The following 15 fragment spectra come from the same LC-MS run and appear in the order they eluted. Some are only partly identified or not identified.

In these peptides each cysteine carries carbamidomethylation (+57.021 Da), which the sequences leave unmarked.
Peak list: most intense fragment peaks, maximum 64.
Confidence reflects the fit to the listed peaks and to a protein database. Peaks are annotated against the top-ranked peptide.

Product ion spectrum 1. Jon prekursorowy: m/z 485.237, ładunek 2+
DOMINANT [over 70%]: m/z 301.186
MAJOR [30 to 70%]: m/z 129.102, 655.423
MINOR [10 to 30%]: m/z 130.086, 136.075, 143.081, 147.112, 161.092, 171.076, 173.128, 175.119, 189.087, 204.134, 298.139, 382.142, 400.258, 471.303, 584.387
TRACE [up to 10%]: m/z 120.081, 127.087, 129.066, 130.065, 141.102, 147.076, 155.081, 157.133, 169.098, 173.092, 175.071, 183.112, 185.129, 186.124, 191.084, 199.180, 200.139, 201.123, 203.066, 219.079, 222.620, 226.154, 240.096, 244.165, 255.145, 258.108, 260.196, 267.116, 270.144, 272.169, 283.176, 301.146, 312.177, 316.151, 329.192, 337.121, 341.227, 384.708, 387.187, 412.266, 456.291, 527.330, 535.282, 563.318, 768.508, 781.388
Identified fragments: {"y1": 147.112, "y2": 204.134, "y3": 301.186, "y4": 400.258, "y5": 563.318, "y7": 781.388, "b2": 189.087, "y1-H2O": 129.102, "y1-NH3": 130.086, "y2-H2O": 186.124, "y3-H2O": 283.176, "b2-H2O": 171.076, "b3-H2O": 258.108, "a2": 161.092, "SMY internal": 382.142, "imm(Y)": 136.075}
Possible peptides:
- TSSMYVPGK	very high
Cleavage: one end was not made by the enzyme; Residues whose order the peaks leave open: T1-S2, S3-M4

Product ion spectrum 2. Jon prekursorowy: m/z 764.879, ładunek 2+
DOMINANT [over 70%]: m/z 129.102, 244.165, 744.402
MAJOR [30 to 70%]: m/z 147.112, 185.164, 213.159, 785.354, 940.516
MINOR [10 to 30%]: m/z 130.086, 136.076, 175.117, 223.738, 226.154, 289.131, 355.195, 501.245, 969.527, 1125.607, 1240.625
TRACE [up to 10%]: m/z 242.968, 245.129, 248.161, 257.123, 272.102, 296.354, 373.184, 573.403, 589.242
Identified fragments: {"y1": 147.112, "y2": 244.165, "y6": 744.402, "y8": 940.516, "y10": 1125.607, "y11": 1240.625, "b2": 289.131, "b5": 589.242, "b7": 785.354, "y1-H2O": 129.102, "y1-NH3": 130.086, "y2-H2O": 226.154, "y3-NH3": 355.195, "b2-NH3": 272.102, "PF internal": 245.129, "QQ internal": 257.123, "PFQ internal": 373.184, "PFQQ internal": 501.245}
Possible peptides:
- KCN[+0.9840]GQPVPFQQPK	very high
Residues whose order the peaks leave open: K1-C2, G4-Q5, P6-V7, P8-Q11

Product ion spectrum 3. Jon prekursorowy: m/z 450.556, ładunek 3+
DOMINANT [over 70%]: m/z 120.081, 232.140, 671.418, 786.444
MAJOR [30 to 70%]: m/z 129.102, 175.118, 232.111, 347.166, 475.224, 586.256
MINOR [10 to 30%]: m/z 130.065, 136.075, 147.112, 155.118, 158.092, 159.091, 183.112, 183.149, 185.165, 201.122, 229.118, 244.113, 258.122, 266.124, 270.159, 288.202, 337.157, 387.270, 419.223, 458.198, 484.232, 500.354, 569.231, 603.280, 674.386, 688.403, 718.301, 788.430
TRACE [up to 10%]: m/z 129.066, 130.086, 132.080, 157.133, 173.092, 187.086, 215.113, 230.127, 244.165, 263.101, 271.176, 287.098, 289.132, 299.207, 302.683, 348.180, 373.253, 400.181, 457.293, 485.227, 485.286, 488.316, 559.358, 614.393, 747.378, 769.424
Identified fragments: {"y1": 175.118, "y2": 232.140, "y3": 347.166, "y4": 475.224, "y5": 603.280, "y6": 718.301, "b3": 299.207, "b4": 485.286, "b6": 747.378, "y1-NH3": 158.092, "y2-NH3": 215.113, "y4-NH3": 458.198, "y5-NH3": 586.256, "a4": 457.293, "imm(F)": 120.081, "imm(W)": 159.091}
Possible peptides:
- KVAWFDQQN[+0.9840]GR	very high
Residues whose order the peaks leave open: K1-A3

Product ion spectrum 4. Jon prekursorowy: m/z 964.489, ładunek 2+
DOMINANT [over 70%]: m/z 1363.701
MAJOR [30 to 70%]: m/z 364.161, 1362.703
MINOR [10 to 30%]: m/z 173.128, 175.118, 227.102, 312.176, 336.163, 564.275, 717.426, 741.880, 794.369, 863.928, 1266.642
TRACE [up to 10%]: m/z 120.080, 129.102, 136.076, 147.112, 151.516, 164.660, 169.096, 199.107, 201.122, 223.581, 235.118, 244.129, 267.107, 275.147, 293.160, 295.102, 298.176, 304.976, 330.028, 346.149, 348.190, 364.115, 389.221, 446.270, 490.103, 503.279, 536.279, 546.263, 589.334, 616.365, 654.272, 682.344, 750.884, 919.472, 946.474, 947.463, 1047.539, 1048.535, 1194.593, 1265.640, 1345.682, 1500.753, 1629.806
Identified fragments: {"y1": 175.118, "y4": 446.270, "y7": 717.426, "y9": 919.472, "y10": 1047.539, "y11": 1194.593, "y12": 1265.640, "y13": 1362.703, "b2": 201.122, "b3": 298.176, "b5": 564.275, "y13-NH3": 1345.682, "y14-NH3^2": 741.880, "b5-H2O": 546.263, "a2": 173.128, "a5": 536.279, "PEH-H2O internal": 346.149, "PEH internal": 364.161, "imm(F)": 120.080, "y10+i": 1048.535, "y12+i": 1266.642, "y13+i": 1363.701}
Possible peptides:
- SLPEHPAFQSDTGISALR via the M+2 peak	very high
Residues whose order the peaks leave open: S1-L2, E4-H5, S10-D11, T12-I14, S15-L17

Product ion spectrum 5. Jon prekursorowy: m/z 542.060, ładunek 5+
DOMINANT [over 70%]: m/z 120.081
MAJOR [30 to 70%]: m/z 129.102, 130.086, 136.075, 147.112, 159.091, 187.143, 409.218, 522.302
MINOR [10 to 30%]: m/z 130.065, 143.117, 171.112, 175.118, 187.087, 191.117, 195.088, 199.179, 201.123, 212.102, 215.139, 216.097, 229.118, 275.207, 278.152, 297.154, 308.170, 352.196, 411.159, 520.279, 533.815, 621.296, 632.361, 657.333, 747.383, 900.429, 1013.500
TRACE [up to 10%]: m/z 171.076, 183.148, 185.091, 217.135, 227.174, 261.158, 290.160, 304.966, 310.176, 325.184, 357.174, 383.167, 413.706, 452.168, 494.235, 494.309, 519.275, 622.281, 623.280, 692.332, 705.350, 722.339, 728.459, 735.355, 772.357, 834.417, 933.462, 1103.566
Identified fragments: {"y1": 147.112, "y2": 275.207, "y4": 519.275, "y5": 632.361, "y6": 747.383, "y7": 933.462, "y9": 1103.566, "y14^2": 834.417, "b4": 411.159, "b6": 621.296, "y1-H2O": 129.102, "y1-NH3": 130.086, "y5-NH3^2": 308.170, "a4": 383.167, "AGS internal": 216.097, "PCGH internal": 452.168, "imm(W)": 159.091, "y4+i": 520.279}
Possible peptides:
- TDGHPIMAAGSPCGHIGLWDLEDKK via the M+1 peak	high
Residues whose order the peaks leave open: T1-H4, P5-I6, M7-S11, P12-I16, G17-L18, E22-D23

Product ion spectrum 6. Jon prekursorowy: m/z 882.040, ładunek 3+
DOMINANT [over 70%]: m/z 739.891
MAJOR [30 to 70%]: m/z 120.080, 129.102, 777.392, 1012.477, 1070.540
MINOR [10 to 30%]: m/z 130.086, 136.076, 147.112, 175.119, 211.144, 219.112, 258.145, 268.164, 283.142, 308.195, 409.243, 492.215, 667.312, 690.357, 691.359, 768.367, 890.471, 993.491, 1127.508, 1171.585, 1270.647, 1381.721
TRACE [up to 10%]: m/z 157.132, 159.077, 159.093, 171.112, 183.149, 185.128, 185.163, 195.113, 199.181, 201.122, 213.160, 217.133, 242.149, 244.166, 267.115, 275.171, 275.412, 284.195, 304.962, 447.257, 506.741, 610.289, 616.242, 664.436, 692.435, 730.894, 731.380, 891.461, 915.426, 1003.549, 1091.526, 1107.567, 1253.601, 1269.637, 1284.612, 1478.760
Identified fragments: {"y1": 175.119, "y5": 610.289, "y6": 667.312, "y7": 768.367, "y8": 915.426, "y9": 1012.477, "y9^2": 506.741, "y10": 1127.508, "a2": 267.115, "TGV internal": 258.145, "imm(F)": 120.080, "imm(Y)": 136.076}
Possible peptides:
- YMPGSAGMDTTM[+15.9949]TGVDPFTGNSAYR via the M+1 peak	low
- YMPGSAGM[+15.9949]DTTMTGVDPFTGNSAYR via the M+1 peak	very low
- YM[+15.9949]PGSAGMDTTMTGVDPFTGNSAYR via the M+1 peak	very low
- YMP[+15.9949]GSAGMDTTMTGVDPFTGNSAYR via the M+1 peak	very low
The fragments leave the site open.

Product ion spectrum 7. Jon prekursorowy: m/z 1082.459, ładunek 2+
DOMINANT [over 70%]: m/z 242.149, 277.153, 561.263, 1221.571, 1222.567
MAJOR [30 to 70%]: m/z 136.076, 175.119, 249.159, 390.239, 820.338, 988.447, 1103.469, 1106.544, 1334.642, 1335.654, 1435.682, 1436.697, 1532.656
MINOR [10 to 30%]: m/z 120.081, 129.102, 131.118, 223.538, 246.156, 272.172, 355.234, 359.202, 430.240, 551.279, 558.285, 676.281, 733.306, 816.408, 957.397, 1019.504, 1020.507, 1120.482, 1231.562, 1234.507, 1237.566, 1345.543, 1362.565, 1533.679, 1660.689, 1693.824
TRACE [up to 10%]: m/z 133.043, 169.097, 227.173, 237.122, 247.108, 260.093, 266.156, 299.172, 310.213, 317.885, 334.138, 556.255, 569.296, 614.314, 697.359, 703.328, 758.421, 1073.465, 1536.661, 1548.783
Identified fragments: {"y1": 175.119, "y4": 556.255, "y5": 703.328, "y6": 816.408, "y8": 988.447, "y9": 1103.469, "y10": 1231.562, "y12": 1435.682, "b2-H2O": 247.108, "b3-H2O": 334.138, "a2": 237.122, "precursor-NH3^2": 1073.465, "imm(F)": 120.081, "imm(C(cam))": 133.043, "imm(Y)": 136.076, "y12+i": 1436.697}
Possible peptides:
- YTSCDTGFKDGDLFMSYR via the M+1 peak	high
Residues whose order the peaks leave open: Y1-T6, G7-F8, G11-D12, M15-Y17

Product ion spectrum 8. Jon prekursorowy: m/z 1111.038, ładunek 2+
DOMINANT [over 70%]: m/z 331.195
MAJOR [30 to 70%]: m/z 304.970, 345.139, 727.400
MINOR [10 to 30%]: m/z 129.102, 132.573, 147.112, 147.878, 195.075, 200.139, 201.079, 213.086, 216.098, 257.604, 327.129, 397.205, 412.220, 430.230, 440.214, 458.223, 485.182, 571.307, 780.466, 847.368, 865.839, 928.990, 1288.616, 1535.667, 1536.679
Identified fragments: {"y1": 147.112, "y3": 331.195, "y7": 727.400, "y12": 1288.616, "y14": 1535.667, "b3": 345.139, "b4": 458.223, "b5": 571.307, "y1-H2O": 129.102, "b2-H2O": 213.086, "b3-H2O": 327.129, "b4-H2O": 440.214, "a4": 430.230, "TN internal": 216.098, "PALD internal": 397.205, "y14+i": 1536.679}
Possible peptides:
- ETNILLSCTCSVNPALDPSK via the M+2 peak	high
Residues whose order the peaks leave open: E1-N3, S7-C8, T9-N13, P14-D17, P18-S19

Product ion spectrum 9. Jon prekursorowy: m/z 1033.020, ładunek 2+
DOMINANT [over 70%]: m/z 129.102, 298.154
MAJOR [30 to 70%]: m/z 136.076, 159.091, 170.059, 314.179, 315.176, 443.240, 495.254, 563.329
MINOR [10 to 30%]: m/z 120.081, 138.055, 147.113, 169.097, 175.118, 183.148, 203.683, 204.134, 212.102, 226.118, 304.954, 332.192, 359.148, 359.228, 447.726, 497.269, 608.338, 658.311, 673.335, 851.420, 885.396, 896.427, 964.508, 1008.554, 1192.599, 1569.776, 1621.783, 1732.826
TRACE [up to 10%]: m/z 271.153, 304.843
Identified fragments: {"y1": 147.113, "y2": 204.134, "y3": 332.192, "y4": 495.254, "y5": 608.338, "y7": 851.420, "y8": 964.508, "y10": 1192.599, "y14": 1621.783, "b2": 315.176, "b3": 443.240, "b5": 673.335, "b13": 1569.776, "b14": 1732.826, "y1-H2O": 129.102, "y3-H2O": 314.179, "b2-NH3": 298.154, "imm(Y)": 136.076, "imm(W)": 159.091}
Possible peptides:
- WKQTEQADLINELYQGK via the M+1 peak	very high
Residues whose order the peaks leave open: W1-K2, T4-E5, Q6-A7, D8-L9, N11-E12

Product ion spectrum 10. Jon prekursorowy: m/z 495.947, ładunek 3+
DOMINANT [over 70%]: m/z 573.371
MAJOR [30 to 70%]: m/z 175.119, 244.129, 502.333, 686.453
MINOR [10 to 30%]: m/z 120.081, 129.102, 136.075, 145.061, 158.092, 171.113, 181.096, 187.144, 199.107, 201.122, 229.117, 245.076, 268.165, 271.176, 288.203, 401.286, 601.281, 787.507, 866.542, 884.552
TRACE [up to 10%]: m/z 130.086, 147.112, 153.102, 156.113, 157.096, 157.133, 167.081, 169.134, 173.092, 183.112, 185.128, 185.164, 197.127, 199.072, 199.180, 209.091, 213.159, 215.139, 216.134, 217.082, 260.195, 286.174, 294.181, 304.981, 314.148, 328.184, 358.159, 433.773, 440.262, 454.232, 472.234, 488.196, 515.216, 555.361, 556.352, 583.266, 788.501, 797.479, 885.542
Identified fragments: {"y1": 175.119, "y2": 288.203, "y3": 401.286, "y4": 502.333, "y5": 573.371, "y6": 686.453, "y7": 787.507, "y8": 884.552, "b2": 145.061, "b3": 244.129, "b5": 472.234, "b6": 601.281, "y1-NH3": 158.092, "y2-NH3": 271.176, "y5-H2O": 555.361, "y8-H2O": 866.542, "y8-H2O^2": 433.773, "b5-H2O": 454.232, "b6-H2O": 583.266, "a3": 216.134, "GV-CO internal": 129.102, "GV internal": 157.096, "IA-CO internal": 157.133, "PT-CO internal": 171.113, "AT internal": 173.092, "PT-H2O internal": 181.096, "IA internal": 185.128, "VL-CO internal": 185.164, "TI-CO internal": 187.144, "TI-H2O internal": 197.127, "PT internal": 199.107, "LD-CO internal": 201.122, "VL internal": 213.159, "TI internal": 215.139, "DE-CO internal": 217.082, "LD internal": 229.117, "DE internal": 245.076, "TIA-H2O internal": 268.165, "TIA internal": 286.174, "VLD internal": 328.184, "LDE internal": 358.159}
Possible peptides:
- SGVLDEPTIATILR via the M+1 peak	very high
Residues whose order the peaks leave open: S1-G2, L4-D5

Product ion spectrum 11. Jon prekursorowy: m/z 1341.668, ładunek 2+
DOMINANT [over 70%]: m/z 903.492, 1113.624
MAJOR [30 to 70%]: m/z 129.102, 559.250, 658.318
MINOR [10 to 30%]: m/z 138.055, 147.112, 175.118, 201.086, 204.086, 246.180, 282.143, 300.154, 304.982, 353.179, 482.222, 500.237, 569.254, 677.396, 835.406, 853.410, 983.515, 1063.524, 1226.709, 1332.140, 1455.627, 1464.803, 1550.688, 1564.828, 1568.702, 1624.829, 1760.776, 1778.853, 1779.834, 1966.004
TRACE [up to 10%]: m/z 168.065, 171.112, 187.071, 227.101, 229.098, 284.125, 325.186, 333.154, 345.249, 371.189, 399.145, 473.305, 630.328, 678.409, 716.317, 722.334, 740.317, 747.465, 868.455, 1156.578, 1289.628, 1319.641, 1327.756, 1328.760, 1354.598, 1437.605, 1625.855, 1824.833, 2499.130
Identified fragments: {"y1": 147.112, "y2": 246.180, "y3": 345.249, "y4": 473.305, "y6": 677.396, "y8": 903.492, "y10": 1113.624, "y11": 1226.709, "y12": 1327.756, "y13": 1464.803, "y14": 1624.829, "y17": 1966.004, "y17^2": 983.515, "b2": 187.071, "b3": 300.154, "b4": 371.189, "b5": 500.237, "b7": 716.317, "b13": 1455.627, "b14": 1568.702, "b16": 1778.853, "y1-H2O": 129.102, "b3-H2O": 282.143, "b4-H2O": 353.179, "b5-H2O": 482.222, "b6-H2O": 569.254, "b13-H2O": 1437.605, "b14-H2O": 1550.688, "precursor-H2O^2": 1332.140, "GL internal": 171.112, "AE internal": 201.086, "EP internal": 227.101, "PM internal": 229.098, "PEG internal": 284.125, "GFQ internal": 333.154, "CHT internal": 399.145, "PEGFQ internal": 559.250, "PEGFQV internal": 658.318, "PMICHT internal": 740.317, "y12+i": 1328.760}
Possible peptides:
- EGLAESEPMICHTLPLPEGFQVVK via the M+1 peak	very high
Residues whose order the peaks leave open: E1-G2, S6-E7, P8-I10, P15-L16, P17-E18, G19-F20

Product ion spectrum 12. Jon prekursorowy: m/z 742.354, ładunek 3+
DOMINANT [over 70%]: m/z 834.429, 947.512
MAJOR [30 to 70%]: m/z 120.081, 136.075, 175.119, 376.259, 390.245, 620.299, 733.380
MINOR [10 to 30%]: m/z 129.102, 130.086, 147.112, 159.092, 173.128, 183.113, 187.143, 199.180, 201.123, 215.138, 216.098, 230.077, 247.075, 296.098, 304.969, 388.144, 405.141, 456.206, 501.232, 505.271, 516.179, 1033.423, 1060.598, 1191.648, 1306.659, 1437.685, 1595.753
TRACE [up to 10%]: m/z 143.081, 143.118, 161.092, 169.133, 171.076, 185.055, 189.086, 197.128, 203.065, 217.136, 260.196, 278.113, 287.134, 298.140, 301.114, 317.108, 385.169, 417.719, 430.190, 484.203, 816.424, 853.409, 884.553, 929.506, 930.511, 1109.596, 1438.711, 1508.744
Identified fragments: {"y1": 175.119, "y3": 390.245, "y4": 505.271, "y5": 620.299, "y6": 733.380, "y7": 834.429, "y7^2": 417.719, "y8": 947.512, "y9": 1060.598, "y10": 1191.648, "y11": 1306.659, "y13": 1508.744, "b2": 201.123, "b4": 430.190, "b5": 501.232, "b10": 1033.423, "y7-H2O": 816.424, "y8-H2O": 929.506, "y15-H2O^2": 853.409, "b2-H2O": 183.113, "b3-H2O": 298.140, "b5-NH3": 484.203, "a2": 173.128, "SD-H2O internal": 185.055, "LT-CO internal": 187.143, "LT-H2O internal": 197.128, "SD internal": 203.065, "LT internal": 215.138, "QS internal": 216.098, "DN internal": 230.077, "MD internal": 247.075, "AQS internal": 287.134, "DNA internal": 301.114, "SDN internal": 317.108, "SDNA internal": 388.144, "SAMD internal": 405.141, "y8-H2O+i": 930.511}
Possible peptides:
- LSDNAQSAMDMLLTIDDSKR via the M+1 peak	very high
Residues whose order the peaks leave open: L1-S2, D3-N4, Q6-S7, A8-M9, S18-K19

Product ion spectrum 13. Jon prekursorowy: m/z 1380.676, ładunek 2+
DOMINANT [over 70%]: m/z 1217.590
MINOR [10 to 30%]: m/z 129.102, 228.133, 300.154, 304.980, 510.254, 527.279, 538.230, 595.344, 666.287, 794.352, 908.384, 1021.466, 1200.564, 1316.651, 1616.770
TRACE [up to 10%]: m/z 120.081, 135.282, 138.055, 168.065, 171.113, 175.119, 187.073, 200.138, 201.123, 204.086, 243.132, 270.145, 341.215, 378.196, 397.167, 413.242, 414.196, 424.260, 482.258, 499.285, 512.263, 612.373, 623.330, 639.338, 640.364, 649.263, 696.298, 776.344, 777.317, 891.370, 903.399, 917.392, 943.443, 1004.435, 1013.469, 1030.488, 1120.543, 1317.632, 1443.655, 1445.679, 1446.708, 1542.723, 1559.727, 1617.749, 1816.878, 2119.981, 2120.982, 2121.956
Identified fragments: {"y4": 378.196, "y5": 538.230, "y6": 666.287, "y7": 794.352, "y8": 908.384, "y9": 1021.466, "y10": 1120.543, "y11": 1217.590, "y12": 1316.651, "y13": 1445.679, "y14": 1559.727, "y15": 1616.770, "y17": 1816.878, "y20": 2119.981, "b2": 171.113, "b3": 300.154, "b4": 413.242, "b5": 527.279, "b6": 640.364, "b9": 943.443, "b10": 1030.488, "b14": 1443.655, "b15": 1542.723, "y1-H2O": 129.102, "y6-NH3": 649.263, "y7-H2O": 776.344, "y7-NH3": 777.317, "y8-NH3": 891.370, "y9-NH3": 1004.435, "y11-NH3": 1200.564, "b5-NH3": 510.254, "b6-NH3": 623.330, "b10-NH3": 1013.469, "a5": 499.285, "a6": 612.373, "LN-CO internal": 200.138, "SL internal": 201.123, "LN internal": 228.133, "EL internal": 243.132, "LNI internal": 341.215, "GELN internal": 414.196, "y20+i": 2120.982}
Possible peptides:
- LGELNIGMDSLGNEVPVLNQQCSGSK via the M+1 peak	high
Residues whose order the peaks leave open: L1-G2, G7-D9, S23-K26

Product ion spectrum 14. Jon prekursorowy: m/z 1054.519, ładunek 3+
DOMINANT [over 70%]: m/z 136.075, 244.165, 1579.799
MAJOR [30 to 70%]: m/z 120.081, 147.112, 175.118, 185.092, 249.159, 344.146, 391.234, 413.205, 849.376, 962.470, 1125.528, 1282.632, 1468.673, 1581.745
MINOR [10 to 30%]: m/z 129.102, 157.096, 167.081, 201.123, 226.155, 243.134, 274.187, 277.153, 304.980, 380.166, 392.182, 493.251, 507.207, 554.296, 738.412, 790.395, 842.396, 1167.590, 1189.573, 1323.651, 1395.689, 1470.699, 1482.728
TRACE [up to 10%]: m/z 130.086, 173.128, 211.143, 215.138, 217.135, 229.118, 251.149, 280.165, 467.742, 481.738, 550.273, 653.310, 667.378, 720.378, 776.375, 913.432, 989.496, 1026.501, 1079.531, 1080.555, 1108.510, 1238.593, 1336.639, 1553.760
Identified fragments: {"y1": 147.112, "y2": 244.165, "y3": 391.234, "y4": 554.296, "y5": 667.378, "y6": 738.412, "y9": 1080.555, "y10": 1167.590, "y11": 1282.632, "y12": 1395.689, "y13": 1482.728, "y14": 1579.799, "y14^2": 790.395, "b3": 380.166, "b4": 493.251, "b5": 550.273, "b8": 849.376, "b9": 962.470, "b9^2": 481.738, "b10": 1125.528, "b11": 1238.593, "b13": 1468.673, "b14": 1581.745, "y1-H2O": 129.102, "y1-NH3": 130.086, "y2-H2O": 226.155, "b10-NH3": 1108.510, "b12-NH3": 1336.639, "a14": 1553.760, "PS-CO internal": 157.096, "PS-H2O internal": 167.081, "SL-CO internal": 173.128, "PS internal": 185.092, "SL internal": 201.123, "LP internal": 211.143, "DI internal": 229.118, "IY-CO internal": 249.159, "HL internal": 251.149, "IY internal": 277.153, "LDD internal": 344.146, "DIY internal": 392.182, "PSDI internal": 413.205, "YLDD internal": 507.207, "imm(F)": 120.081, "imm(Y)": 136.075}
Possible peptides:
- NQHLGPSDIYLDDLPSLDSENVALYFPK via the M+1 peak	very high
Residues whose order the peaks leave open: N1-H3, P6-D8, E20-V22

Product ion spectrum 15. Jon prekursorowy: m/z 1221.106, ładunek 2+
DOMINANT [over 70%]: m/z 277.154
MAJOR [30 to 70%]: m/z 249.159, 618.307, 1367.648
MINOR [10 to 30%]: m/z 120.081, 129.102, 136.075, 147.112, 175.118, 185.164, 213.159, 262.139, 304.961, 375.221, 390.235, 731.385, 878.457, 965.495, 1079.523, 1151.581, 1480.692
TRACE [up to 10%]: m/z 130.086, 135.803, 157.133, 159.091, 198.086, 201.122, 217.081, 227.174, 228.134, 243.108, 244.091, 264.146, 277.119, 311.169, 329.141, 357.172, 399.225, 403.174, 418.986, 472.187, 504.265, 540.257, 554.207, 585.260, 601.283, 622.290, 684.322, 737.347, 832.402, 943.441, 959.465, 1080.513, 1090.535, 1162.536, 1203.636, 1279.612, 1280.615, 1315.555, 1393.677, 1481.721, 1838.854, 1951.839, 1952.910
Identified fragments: {"y1": 147.112, "y2": 262.139, "y3": 375.221, "y4": 504.265, "y5": 618.307, "y6": 731.385, "y7": 878.457, "y8": 965.495, "y9": 1151.581, "y10": 1280.615, "y11": 1367.648, "y11^2": 684.322, "b2": 277.154, "b3": 390.235, "y1-H2O": 129.102, "y1-NH3": 130.086, "y5-NH3": 601.283, "b8-NH3": 943.441, "a2": 249.159, "IV-CO internal": 185.164, "IS internal": 201.122, "IV internal": 213.159, "SE internal": 217.081, "LI internal": 227.174, "IN internal": 228.134, "NQ internal": 243.108, "NE internal": 244.091, "imm(F)": 120.081, "imm(Y)": 136.075, "imm(W)": 159.091}
Possible peptides:
- YLIVNDNQISEWSFINELDK via the M+1 peak	high
Residues whose order the peaks leave open: Y1-L2, V4-I9

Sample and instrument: The sample was sourced from Mus musculus. Recorded for this sample: material: male germ cells; fraction: fraction 3. Peptides were generated by digestion with trypsin. Spectra from Q Exactive HF, fragmentation method HCD.